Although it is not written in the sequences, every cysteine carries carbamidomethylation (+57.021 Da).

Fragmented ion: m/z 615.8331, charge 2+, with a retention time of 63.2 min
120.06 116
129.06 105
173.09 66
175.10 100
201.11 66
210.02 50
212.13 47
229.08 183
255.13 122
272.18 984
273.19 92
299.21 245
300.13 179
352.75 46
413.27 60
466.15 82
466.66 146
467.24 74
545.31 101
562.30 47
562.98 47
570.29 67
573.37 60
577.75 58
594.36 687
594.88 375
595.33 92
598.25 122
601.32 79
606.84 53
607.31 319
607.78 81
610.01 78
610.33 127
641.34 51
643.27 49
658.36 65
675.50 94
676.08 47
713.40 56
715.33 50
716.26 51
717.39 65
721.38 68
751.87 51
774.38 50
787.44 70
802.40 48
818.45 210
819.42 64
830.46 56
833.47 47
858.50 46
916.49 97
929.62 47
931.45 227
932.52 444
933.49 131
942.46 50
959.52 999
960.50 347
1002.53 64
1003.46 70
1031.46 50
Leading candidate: (+43.01)-VRPAYSLEPR
Chance of being right: 0.75
Not ruled out: none found
Observed mass: 1229.652 Da
Interpreted peaks: y1 (175.10), y2-NH3 (255.13), y2 (272.18), b2 (299.21), y8 2+ (466.66), y5 (601.32), precursor-H2O 2+ (607.31), b6 (717.39), y7-NH3 (818.45), y7-NH3 M+1 (819.42), b7 (830.46), y8 (932.52), y8 M+1 (933.49), b8-NH3 (942.46), b8 (959.52), b8 M+1 (960.50)

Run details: Organism: Homo sapiens. The peptides result from digestion with trypsin. Mass spectrometer Orbitrap Fusion Lumos, fragmentation HCD. MS2 resolution: low (0.5 m/z tolerance).